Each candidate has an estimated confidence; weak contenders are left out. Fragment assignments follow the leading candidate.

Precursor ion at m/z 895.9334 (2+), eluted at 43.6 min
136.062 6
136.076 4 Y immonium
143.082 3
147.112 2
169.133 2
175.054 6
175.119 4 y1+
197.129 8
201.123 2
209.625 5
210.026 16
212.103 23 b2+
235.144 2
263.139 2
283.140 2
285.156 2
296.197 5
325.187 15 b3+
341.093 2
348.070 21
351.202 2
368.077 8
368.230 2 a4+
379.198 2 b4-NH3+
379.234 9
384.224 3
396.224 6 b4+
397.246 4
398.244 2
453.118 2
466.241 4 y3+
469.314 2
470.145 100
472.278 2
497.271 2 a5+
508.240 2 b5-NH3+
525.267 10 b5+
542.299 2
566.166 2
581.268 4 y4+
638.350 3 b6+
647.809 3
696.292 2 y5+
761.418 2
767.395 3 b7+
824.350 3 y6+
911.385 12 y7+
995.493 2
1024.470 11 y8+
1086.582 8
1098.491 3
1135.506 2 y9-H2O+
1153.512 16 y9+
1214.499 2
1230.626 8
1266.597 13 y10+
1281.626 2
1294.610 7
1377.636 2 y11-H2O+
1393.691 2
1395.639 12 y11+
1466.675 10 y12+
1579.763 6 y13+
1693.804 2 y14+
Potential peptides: {"PNLAEIELSQDDYQR": "99%"}
Modified residues: none
Chemical formula: C76H119N21O29
Monoisotopic mass: 1789.8483 Da
Precursor error: +2.2 ppm
Matched intensity: 40%
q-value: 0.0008
Measured neutral mass: 1789.852 Da

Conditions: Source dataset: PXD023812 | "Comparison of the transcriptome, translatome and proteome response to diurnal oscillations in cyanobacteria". The sample derives from Synechocystis sp. PCC 6803 substr. GT-I. The sample: strain: PCC 6803 substrain GT-I; material: cells; medium: BG-11; setting: turbidostat photobioreactor, artificial day-night light regime, 7% CO2. Digest: trypsin. The fragmentation method was HCD, and the measurements were made on Q Exactive HF.